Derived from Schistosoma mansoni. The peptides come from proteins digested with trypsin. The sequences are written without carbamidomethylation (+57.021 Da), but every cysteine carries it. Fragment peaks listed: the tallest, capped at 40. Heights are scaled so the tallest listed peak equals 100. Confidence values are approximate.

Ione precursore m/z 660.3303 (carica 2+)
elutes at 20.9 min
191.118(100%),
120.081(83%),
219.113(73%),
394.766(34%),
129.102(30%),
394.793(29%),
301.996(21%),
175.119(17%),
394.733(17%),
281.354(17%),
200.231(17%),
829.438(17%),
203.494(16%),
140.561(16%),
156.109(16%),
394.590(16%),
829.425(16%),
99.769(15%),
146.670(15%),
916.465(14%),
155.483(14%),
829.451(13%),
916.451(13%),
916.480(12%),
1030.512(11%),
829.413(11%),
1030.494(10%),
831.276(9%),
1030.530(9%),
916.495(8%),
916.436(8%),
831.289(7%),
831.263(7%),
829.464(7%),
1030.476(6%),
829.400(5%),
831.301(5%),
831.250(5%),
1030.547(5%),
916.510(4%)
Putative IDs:
- AFANSPEHYKR (prob. 0.99)
Modified residues: none | Mass error: +3.2 ppm | Matched intensity: 42% | Bonds covered: 5 of 10 | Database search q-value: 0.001 | Stretches of unproven order: A1-F2, P6-K10
Peaks accounted for: y1 +R 175.119, y6 829.425, y7 +S 916.465, y8 +N 1030.512, b2 +AF 219.113, a2 191.118, imm(F) 120.081